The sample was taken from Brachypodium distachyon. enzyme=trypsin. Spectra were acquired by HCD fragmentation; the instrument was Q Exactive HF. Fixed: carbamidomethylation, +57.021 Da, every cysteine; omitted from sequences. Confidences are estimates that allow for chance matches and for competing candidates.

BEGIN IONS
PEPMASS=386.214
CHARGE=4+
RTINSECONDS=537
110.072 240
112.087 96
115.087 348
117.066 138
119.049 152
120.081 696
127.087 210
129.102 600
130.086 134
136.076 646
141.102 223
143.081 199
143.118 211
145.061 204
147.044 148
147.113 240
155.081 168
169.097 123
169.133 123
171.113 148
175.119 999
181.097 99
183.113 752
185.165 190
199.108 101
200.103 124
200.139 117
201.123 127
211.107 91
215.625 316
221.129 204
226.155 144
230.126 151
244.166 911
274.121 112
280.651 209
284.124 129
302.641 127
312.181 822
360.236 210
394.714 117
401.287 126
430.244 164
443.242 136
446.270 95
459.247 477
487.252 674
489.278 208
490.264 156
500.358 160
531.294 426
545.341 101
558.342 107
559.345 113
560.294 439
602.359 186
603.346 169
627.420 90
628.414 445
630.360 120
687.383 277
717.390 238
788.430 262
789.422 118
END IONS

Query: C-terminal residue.
Arginine, written R.

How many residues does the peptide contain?
Its length is 15 residues.

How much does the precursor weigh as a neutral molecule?
1540.827 Da, which is the difference m/z − 1.00728 multiplied by 4.

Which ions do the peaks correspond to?
R-NH3 immonium (112.087), y1 (175.119), b2-NH3 (199.108), y3 (360.236), y7^2 (394.714), y8^2 (443.242), b5 (487.252), y4 (489.278), y5 (602.359), y6 (717.390), y7 (788.430)

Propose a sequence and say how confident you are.
KSVGDLGPADLEGKR
Conf.: 0.99
Looks chimeric with: AAGAVLLR, 2+, precursor 385.75. Ions: b2 (143.081), b3 (200.103), y3 (401.287), y4 (500.358), y6 (628.414)